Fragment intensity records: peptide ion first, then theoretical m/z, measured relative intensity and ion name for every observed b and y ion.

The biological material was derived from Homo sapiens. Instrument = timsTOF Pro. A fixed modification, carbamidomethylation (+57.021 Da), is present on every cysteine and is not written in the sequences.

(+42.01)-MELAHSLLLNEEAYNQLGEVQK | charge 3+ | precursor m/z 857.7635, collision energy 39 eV
824.40, 100% = b7; 525.79, 93% = b9++; 647.33, 92% = b11++; 673.39, 83% = y6; 1149.59, 66% = y10; 560.30, 61% = y5; 747.37, 61% = b13++; 949.95, 56% = b16++
937.48, 55% = b8; 275.17, 51% = y2; 458.25, 47% = y8++; 711.31, 47% = b6; 575.30, 46% = y10++; 801.45, 42% = y7; 374.24, 41% = y3; 487.22, 41% = b4
1078.55, 41% = y9; 1278.63, 41% = y11; 503.28, 33% = y4; 1050.57, 29% = b9; 915.49, 28% = y8; 1293.65, 27% = b11; 1164.61, 25% = b10; 624.28, 15% = b5

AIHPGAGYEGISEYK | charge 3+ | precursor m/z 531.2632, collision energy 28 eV
558.76, 100% = y10++; 448.72, 91% = b9++; 639.33, 88% = y5; 476.26, 67% = b5; 526.25, 64% = y4; 825.40, 64% = y7; 322.19, 60% = b3; 547.30, 59% = b6
896.43, 59% = b9; 696.36, 51% = y6; 767.38, 50% = b8; 604.32, 49% = b7; 953.45, 36% = b10

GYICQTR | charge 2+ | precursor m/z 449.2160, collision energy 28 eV
677.34, 100% = y5; 564.26, 90% = y4; 622.27, 39% = b5; 404.23, 38% = y3; 276.17, 33% = y2

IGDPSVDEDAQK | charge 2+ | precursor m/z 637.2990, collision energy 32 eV
1103.49, 100% = y10; 988.46, 96% = y9; 286.14, 90% = b3; 346.21, 78% = y3; 891.41, 59% = y8; 705.30, 53% = y6; 1160.51, 37% = y11

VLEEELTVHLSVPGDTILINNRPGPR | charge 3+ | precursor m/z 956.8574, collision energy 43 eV
213.16, 100% = b2; 809.95, 72% = y15++; 760.42, 68% = y14++; 853.47, 65% = y16++; 1135.14, 63% = y21++; 978.54, 61% = y18++; 575.35, 60% = y10++; 696.39, 55% = y6
910.01, 46% = y17++; 1050.55, 46% = b9; 600.29, 46% = b5; 713.37, 43% = b6; 1036.60, 43% = y9; 462.26, 39% = y8++; 860.44, 35% = b16++; 814.42, 29% = b7
342.20, 15% = b3; 1163.63, 13% = b10